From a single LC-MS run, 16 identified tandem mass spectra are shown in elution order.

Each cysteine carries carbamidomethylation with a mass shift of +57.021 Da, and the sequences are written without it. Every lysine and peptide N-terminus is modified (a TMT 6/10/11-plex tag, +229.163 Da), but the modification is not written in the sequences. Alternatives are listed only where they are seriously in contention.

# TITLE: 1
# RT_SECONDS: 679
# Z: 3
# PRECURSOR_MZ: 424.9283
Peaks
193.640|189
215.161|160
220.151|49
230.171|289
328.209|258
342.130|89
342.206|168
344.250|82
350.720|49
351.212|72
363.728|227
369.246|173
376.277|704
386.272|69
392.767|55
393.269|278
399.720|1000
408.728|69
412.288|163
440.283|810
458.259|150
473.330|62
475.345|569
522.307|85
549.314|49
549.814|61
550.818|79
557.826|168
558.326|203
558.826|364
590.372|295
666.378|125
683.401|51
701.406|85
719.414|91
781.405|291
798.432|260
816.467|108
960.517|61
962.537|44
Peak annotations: 376.277 [y1 +K], 475.345 [y2 +V], 590.372 [y3 +D], 719.414 [y4 +E], 816.467 [y5 +P], 386.272 [b1 +R], 193.640 [b1^2], 683.401 [b4 +APE], 342.206 [b4^2], 798.432 [b5 +D], 399.720 [b5^2], 701.406 [y4-18], 440.283 [b2-17], 220.151 [b2-18^2], 666.378 [b4-17], 781.405 [b5-17], 342.130 [internal PED], 230.171 [tag ion]
Best match: RAPEDVK
Assignment confidence: secure, 99%
Alternative assignments: none
PTMs: only the fixed ones
Error: +2.1 ppm
Neutral mass: 1271.763 Da
Residues whose order the peaks leave open: none

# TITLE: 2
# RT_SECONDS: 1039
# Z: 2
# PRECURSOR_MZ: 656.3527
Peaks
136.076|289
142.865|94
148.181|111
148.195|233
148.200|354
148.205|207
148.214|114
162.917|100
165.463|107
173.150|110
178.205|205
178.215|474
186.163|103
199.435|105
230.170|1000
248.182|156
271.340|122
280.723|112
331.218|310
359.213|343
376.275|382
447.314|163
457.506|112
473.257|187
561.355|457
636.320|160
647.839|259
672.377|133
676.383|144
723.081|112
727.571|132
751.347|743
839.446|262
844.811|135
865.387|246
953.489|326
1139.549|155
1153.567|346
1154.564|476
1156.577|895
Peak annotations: 376.275 [y1 +K], 447.314 [y2 +A], 561.355 [y3 +N], 676.383 [y4 +D], 839.446 [y5 +Y], 953.489 [y6 +N], 359.213 [b1 +E], 473.257 [b2 +N], 636.320 [b3 +Y], 751.347 [b4 +D], 865.387 [b5 +N], 331.218 [a1], 647.839 [parent-17^2], 136.076 [Imm-Y], 230.170 [tag ion]
Best match: ENYDNAK
Assignment confidence: secure, 99%
Alternative assignments: none
PTMs: only the fixed ones
Error: +2.8 ppm
Neutral mass: 1310.691 Da
Residues whose order the peaks leave open: none

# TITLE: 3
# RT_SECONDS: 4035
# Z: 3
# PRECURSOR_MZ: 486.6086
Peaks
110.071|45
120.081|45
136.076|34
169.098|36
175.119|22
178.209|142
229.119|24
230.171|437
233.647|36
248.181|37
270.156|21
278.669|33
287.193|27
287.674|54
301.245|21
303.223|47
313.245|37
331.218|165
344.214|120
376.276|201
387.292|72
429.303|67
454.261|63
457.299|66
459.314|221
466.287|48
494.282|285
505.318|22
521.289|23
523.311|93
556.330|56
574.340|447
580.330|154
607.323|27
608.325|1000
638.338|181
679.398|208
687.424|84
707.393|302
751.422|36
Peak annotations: 376.276 [y1 +K], 523.311 [y2 +M[Oxidation]], 638.338 [y3 +D], 751.422 [y4 +L], 331.218 [b1 +T], 494.282 [b2 +Y], 608.325 [b3 +N], 707.393 [b4 +V], 459.314 [y2-64], 574.340 [y3-64], 687.424 [y4-64], 303.223 [a1], 466.287 [a2], 580.330 [a3], 679.398 [a4], 229.119 [internal LD], 136.076 [Imm-Y], 230.171 [tag ion]
Best match: TYNVLDM[Oxidation]K
Assignment confidence: secure, 99%
Alternative assignments: none
PTMs: oxidation on M7
Error: +2.6 ppm
Neutral mass: 1456.804 Da
Residues whose order the peaks leave open: none

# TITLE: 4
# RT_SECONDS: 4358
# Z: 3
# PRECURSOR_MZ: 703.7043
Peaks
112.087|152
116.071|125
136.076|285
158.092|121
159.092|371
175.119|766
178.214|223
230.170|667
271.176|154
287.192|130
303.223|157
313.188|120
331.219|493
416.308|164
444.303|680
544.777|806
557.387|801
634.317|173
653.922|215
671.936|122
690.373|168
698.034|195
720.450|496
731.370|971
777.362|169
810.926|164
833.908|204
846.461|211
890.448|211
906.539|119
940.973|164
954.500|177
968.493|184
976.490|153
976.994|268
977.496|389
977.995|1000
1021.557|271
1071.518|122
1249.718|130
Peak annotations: 175.119 [y1 +R], 634.317 [y6], 731.370 [y7 +P], 544.777 [y10^2 +NSR], 331.219 [b1 +T], 444.303 [b2 +I], 557.387 [b3 +I], 720.450 [b4 +Y], 906.539 [b5 +W], 1021.557 [b6 +D], 158.092 [y1-17], 1071.518 [y10-17], 303.223 [a1], 416.308 [a2], 698.034 [parent-17^3], 112.087 [Imm-R-17], 136.076 [Imm-Y], 159.092 [Imm-W], 230.170 [tag ion]
Best match: TIIYWDNSRPSGVSER
Assignment confidence: secure, 99%
Alternative assignments: none
PTMs: only the fixed ones
Error: +2.7 ppm
Neutral mass: 2108.091 Da
Residues whose order the peaks leave open: N7-R9, S11-E15

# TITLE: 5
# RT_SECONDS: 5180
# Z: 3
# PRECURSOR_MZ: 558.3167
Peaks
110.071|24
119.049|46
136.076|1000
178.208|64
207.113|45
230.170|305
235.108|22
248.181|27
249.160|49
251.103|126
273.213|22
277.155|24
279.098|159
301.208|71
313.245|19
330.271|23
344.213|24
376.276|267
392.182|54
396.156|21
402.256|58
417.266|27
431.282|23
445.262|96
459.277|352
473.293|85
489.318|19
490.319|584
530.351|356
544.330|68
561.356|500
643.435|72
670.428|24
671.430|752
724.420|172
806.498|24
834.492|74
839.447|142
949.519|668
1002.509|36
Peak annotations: 376.276 [y1 +K], 490.319 [y2 +N], 561.356 [y3 +A], 724.420 [y4 +Y], 839.447 [y5 +D], 1002.509 [y6 +Y], 301.208 [b1 +A], 402.256 [b2 +T], 459.277 [b3 +G], 671.430 [b5 +VL], 834.492 [b6 +Y], 949.519 [b7 +D], 473.293 [y2-17], 544.330 [y3-17], 273.213 [a1], 431.282 [a3], 643.435 [a5], 806.498 [a6], 207.113 [internal YA-28], 235.108 [internal YA], 249.160 [internal LY-28], 251.103 [internal YD-28], 277.155 [internal LY], 279.098 [internal YD], 392.182 [internal LYD], 136.076 [Imm-Y], 230.170 [tag ion]
Best match: ATGVLYDYANK
Assignment confidence: secure, 99%
Alternative assignments: none
PTMs: only the fixed ones
Error: +2.7 ppm
Neutral mass: 1671.928 Da
Residues whose order the peaks leave open: V4-L5

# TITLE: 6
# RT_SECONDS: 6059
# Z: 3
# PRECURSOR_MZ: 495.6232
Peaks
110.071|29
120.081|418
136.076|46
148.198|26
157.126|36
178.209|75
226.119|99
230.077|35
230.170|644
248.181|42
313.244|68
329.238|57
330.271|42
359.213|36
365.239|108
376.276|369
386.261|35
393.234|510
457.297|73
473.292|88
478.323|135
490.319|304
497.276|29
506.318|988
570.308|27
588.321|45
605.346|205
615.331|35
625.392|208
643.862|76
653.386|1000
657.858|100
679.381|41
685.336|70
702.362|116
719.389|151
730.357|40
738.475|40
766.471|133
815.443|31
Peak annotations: 376.276 [y1 +K], 490.319 [y2 +N], 605.346 [y3 +D], 719.389 [y4 +N], 393.234 [b1 +Y], 506.318 [b2 +L], 653.386 [b3 +F], 766.471 [b4 +L], 473.292 [y2-17], 588.321 [y3-17], 702.362 [y4-17], 815.443 [y5-17], 365.239 [a1], 478.323 [a2], 625.392 [a3], 738.475 [a4], 230.077 [internal ND], 120.081 [Imm-F], 136.076 [Imm-Y], 230.170 [tag ion]
Best match: YLFLNDNK
Assignment confidence: secure, 99%
Alternative assignments: none
PTMs: only the fixed ones
Error: +2.5 ppm
Neutral mass: 1483.848 Da
Residues whose order the peaks leave open: none

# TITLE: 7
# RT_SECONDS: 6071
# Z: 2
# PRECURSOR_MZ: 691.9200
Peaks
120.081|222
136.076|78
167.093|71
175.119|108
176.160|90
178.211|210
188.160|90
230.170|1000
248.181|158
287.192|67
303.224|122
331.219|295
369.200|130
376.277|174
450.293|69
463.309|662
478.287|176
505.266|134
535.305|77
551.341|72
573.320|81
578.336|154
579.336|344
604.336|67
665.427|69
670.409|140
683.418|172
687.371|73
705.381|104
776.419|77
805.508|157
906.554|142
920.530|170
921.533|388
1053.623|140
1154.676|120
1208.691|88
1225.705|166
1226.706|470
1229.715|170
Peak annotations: 376.277 [y1 +K], 463.309 [y2 +S], 578.336 [y3 +D], 331.219 [b1 +T], 478.287 [b2 +F], 579.336 [b3 +T], 805.508 [b5 +LL], 920.530 [b6 +D], 303.224 [a1], 450.293 [a2], 551.341 [a3], 120.081 [Imm-F], 230.170 [tag ion]
Best match: TFTLLDSK
Assignment confidence: secure, 99%
Alternative assignments: none
PTMs: only the fixed ones
Error: +2.3 ppm
Neutral mass: 1381.825 Da
Residues whose order the peaks leave open: none

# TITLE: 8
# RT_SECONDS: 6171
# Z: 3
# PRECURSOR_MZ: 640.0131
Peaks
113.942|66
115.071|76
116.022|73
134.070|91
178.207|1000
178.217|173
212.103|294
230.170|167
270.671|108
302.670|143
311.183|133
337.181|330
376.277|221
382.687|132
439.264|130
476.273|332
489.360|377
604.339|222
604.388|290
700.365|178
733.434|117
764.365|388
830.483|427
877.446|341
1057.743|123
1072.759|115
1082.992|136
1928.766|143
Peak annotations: 376.277 [y1 +K], 489.360 [y2 +L], 604.388 [y3 +D], 733.434 [y4 +E], 830.483 [y5 +P], 476.273 [b2 +VM[Oxidation]], 604.339 [b3 +Q], 764.365 [b4 +C], 877.446 [b5 +L], 700.365 [b4-64], 212.103 [internal PN], 230.170 [tag ion]
Best match: VM[Oxidation]QCLPNPEDLK
Assignment confidence: secure, 99%
Alternative assignments: none
PTMs: oxidation on M2
Error: +3.6 ppm
Neutral mass: 1917.017 Da
Residues whose order the peaks leave open: V1-M2, P6-N7

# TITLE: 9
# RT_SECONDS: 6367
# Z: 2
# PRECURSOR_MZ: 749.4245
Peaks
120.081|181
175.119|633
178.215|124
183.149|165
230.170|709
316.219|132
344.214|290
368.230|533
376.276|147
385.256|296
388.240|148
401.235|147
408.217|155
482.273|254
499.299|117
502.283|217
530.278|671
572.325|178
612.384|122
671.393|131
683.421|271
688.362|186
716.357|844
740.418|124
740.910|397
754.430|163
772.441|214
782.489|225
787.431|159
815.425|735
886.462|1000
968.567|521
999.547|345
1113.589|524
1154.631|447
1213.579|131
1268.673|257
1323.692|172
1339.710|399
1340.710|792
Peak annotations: 175.119 [y1 +R], 385.256 [y3 +PL], 499.299 [y4 +N], 612.384 [y5 +L], 683.421 [y6 +A], 782.489 [y7 +V], 968.567 [y8 +W], 1154.631 [y10 +GE], 344.214 [b1 +N], 401.235 [b2 +G], 530.278 [b3 +E], 716.357 [b4 +W], 815.425 [b5 +V], 886.462 [b6 +A], 999.547 [b7 +L], 1113.589 [b8 +N], 368.230 [y3-17], 482.273 [y4-17], 316.219 [a1], 502.283 [a3], 688.362 [a4], 787.431 [a5], 740.418 [parent-18^2], 740.910 [parent-17^2], 230.170 [tag ion]
Best match: NGEWVALNPLR
Assignment confidence: secure, 99%
Alternative assignments: none
PTMs: only the fixed ones
Error: +2.8 ppm
Neutral mass: 1496.834 Da
Residues whose order the peaks leave open: P9-L10

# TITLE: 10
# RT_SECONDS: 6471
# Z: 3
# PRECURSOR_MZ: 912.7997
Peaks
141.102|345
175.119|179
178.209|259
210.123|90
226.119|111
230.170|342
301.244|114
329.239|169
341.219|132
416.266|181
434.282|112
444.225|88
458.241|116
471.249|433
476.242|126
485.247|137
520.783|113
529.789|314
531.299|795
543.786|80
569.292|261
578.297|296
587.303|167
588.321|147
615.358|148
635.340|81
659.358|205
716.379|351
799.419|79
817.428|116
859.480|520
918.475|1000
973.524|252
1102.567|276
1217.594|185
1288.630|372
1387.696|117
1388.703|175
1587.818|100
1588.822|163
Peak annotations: 175.119 [y1 +R], 615.358 [y6], 859.480 [y8 +PF], 973.524 [y9 +N], 1102.567 [y10 +E], 1217.594 [y11 +D], 1288.630 [y12 +A], 1387.696 [y13 +V], 1587.818 [y15 +SL], 329.239 [b1 +V], 799.419 [b7-17], 301.244 [a1], 444.225 [internal PFAQ], 230.170 [tag ion], 1388.703 [y13 M+1], 1588.822 [y15 M+1]
Best match: VSNGAGTM[Oxidation]SVSLVADENPFAQGALR
Assignment confidence: probable, 90%
Alternative assignments: none
PTMs: oxidation on M8
Error: +0.8 ppm
Neutral mass: 2735.377 Da
Residues whose order the peaks leave open: S2-V10, S11-L12, P18-F19, A20-L24

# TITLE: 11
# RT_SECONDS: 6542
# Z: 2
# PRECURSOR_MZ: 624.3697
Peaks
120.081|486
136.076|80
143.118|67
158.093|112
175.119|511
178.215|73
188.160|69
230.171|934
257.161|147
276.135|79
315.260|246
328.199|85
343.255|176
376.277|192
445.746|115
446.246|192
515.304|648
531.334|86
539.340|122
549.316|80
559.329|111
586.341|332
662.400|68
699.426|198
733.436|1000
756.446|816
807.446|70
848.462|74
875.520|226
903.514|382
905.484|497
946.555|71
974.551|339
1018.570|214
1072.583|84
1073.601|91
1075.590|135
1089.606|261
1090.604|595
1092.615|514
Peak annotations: 175.119 [y1 +R], 549.316 [y5], 662.400 [y6 +L], 733.436 [y7 +A], 848.462 [y8 +D], 905.484 [y9 +G], 343.255 [b1 +I], 515.304 [b3 +GD], 586.341 [b4 +A], 699.426 [b5 +L], 756.446 [b6 +G], 903.514 [b7 +F], 974.551 [b8 +A], 158.093 [y1-17], 257.161 [y2-17], 328.199 [y3-17], 315.260 [a1], 875.520 [a7], 946.555 [a8], 276.135 [internal GFA], 120.081 [Imm-F], 230.171 [tag ion]
Best match: IGDALGFAVR
Assignment confidence: secure, 99%
Alternative assignments: none
PTMs: only the fixed ones
Error: +0.9 ppm
Neutral mass: 1246.725 Da
Residues whose order the peaks leave open: none

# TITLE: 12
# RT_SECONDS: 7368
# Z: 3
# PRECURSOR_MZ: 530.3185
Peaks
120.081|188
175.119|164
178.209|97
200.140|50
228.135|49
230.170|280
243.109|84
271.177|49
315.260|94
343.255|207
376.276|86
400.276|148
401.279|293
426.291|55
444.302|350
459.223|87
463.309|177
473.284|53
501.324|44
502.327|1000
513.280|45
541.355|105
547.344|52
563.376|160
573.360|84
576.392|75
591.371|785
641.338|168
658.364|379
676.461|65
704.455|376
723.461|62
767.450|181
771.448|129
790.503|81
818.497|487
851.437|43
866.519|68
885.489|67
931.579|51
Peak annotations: 175.119 [y1 +R], 473.284 [y4 +NAL], 658.364 [y6 +QG], 771.448 [y7 +L], 885.489 [y8 +N], 343.255 [b1 +L], 444.302 [b2 +T], 591.371 [b3 +F], 704.455 [b4 +L], 818.497 [b5 +N], 931.579 [b6 +L], 271.177 [y2-17], 513.280 [y5-17], 641.338 [y6-17], 426.291 [b2-18], 573.360 [b3-18], 315.260 [a1], 563.376 [a3], 676.461 [a4], 790.503 [a5], 200.140 [internal LN-28], 228.135 [internal LN], 243.109 [internal GNA], 120.081 [Imm-F], 230.170 [tag ion]
Best match: LTFLNLQGNALR
Assignment confidence: secure, 99%
Alternative assignments: none
PTMs: only the fixed ones
Error: +2.3 ppm
Neutral mass: 1587.934 Da
Residues whose order the peaks leave open: Q7-G8, N9-L11

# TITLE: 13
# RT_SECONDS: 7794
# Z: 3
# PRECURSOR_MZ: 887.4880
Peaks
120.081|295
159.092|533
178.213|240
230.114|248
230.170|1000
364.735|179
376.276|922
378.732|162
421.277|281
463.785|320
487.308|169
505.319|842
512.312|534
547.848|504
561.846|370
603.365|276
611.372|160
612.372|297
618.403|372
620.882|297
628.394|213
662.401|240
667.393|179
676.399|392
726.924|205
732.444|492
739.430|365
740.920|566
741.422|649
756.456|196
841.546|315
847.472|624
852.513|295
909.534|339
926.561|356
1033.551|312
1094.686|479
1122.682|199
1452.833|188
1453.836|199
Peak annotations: 376.276 [y1 +K], 505.319 [y2 +E], 618.403 [y3 +L], 732.444 [y4 +N], 847.472 [y5 +D], 1033.551 [y6 +W], 628.394 [b3 +LRE], 756.456 [b4 +Q], 378.732 [b4^2], 926.561 [b6 +IG], 463.785 [b6^2], 512.312 [b7^2 +P], 1122.682 [b8 +V], 561.846 [b8^2], 612.372 [b9^2 +T], 676.399 [b10^2 +Q], 740.920 [b11^2 +E], 487.308 [y2-18], 611.372 [b3-17], 739.430 [b4-17], 852.513 [b5-17], 909.534 [b6-17], 603.365 [b9-18^2], 667.393 [b10-18^2], 1094.686 [a8], 230.114 [internal TQ], 120.081 [Imm-F], 159.092 [Imm-W], 230.170 [tag ion], 741.422 [b11^2 M+1]
Best match: LREQIGPVTQEFWDNLEK
Assignment confidence: secure, 99%
Alternative assignments: none
PTMs: only the fixed ones
Error: +1.7 ppm
Neutral mass: 2659.442 Da
Residues whose order the peaks leave open: L1-E3, I5-G6

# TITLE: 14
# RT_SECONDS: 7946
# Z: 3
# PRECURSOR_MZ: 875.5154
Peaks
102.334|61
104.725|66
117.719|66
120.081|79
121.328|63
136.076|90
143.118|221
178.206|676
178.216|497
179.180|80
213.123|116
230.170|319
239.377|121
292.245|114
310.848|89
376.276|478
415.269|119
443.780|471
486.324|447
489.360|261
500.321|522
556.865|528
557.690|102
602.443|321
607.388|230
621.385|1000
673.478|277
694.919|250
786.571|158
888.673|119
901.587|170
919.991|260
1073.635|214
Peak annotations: 376.276 [y1 +K], 489.360 [y2 +L], 602.443 [y3 +L], 673.478 [y4 +A], 786.571 [y5 +I], 901.587 [y6 +D], 1073.635 [y8 +GD], 415.269 [b3^2 +KNQ], 443.780 [b4^2 +G], 500.321 [b5^2 +I], 556.865 [b6^2 +L], 621.385 [b7^2 +E], 694.919 [b8^2 +F], 919.991 [b12^2], 120.081 [Imm-F], 136.076 [Imm-Y], 230.170 [tag ion]
Best match: KNQGILEFYGDDIALLK
Assignment confidence: secure, 99%
Alternative assignments: none
PTMs: only the fixed ones
Error: +1.9 ppm
Neutral mass: 2623.524 Da
Residues whose order the peaks leave open: K1-Q3, G10-D11

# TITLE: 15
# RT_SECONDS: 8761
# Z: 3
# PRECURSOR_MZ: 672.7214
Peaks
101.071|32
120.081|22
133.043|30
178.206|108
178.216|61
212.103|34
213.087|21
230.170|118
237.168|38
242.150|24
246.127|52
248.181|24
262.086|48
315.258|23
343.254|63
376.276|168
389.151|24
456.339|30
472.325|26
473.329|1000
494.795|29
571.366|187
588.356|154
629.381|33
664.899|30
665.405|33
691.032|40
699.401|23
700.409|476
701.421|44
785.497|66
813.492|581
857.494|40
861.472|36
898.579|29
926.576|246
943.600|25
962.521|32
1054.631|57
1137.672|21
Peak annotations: 376.276 [y1 +K], 473.329 [y2 +P], 237.168 [y2^2], 588.356 [y3 +D], 861.472 [y5 +CI], 962.521 [y6 +T], 343.254 [b1 +I], 456.339 [b2 +L], 571.366 [b3 +D], 700.409 [b4 +E], 813.492 [b5 +L], 926.576 [b6 +L], 1054.631 [b7 +Q], 1137.672 [b8-18], 315.258 [a1], 785.497 [a5], 898.579 [a6], 213.087 [internal DP], 242.150 [internal LQ], 262.086 [internal TC], 389.151 [internal CID], 101.071 [Imm-Q], 133.043 [Imm-C(cam)], 230.170 [tag ion]
Best match: ILDELLQTCIDPK
Assignment confidence: secure, 99%
Alternative assignments: none
PTMs: only the fixed ones
Error: +2.2 ppm
Neutral mass: 2015.142 Da
Residues whose order the peaks leave open: C9-I10

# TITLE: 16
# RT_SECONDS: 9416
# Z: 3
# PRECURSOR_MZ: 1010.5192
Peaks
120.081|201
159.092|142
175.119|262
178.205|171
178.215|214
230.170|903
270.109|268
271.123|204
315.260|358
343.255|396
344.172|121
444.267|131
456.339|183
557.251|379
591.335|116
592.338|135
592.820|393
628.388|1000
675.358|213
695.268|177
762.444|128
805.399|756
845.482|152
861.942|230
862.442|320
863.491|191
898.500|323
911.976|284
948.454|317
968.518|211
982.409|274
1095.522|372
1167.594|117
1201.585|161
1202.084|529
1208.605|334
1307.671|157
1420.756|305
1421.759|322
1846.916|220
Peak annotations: 175.119 [y1 +R], 675.358 [y5], 948.454 [y8 +GSE], 1095.522 [y9 +F], 1208.605 [y10 +L], 1307.671 [y11 +V], 1420.756 [y12 +L], 1201.585 [y20^2], 343.255 [b1 +I], 456.339 [b2 +L], 628.388 [b4 +GD], 592.820 [b9^2], 805.399 [b12^2 +YFD], 861.942 [b13^2 +L], 344.172 [y2-17], 898.500 [b6-17], 1167.594 [b9-17], 315.260 [a1], 270.109 [internal PGD], 695.268 [internal PGDYFD], 120.081 [Imm-F], 159.092 [Imm-W], 230.170 [tag ion], 862.442 [b13^2 M+1], 1421.759 [y12 M+1]
Best match: ILGDMRPGDYFDLVLFGSEVQSWR
Assignment confidence: probable, 90%
Alternative assignments: none
PTMs: only the fixed ones
Error: +1.3 ppm
Neutral mass: 3028.536 Da
Residues whose order the peaks leave open: G3-D4, M5-D9, Y10-D12, G17-E19, V20-W23

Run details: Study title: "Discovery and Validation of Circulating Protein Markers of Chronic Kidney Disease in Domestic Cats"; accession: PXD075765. The sample analysed here came from Felis catus. Digest: trypsin. The instrument was Orbitrap Fusion Lumos.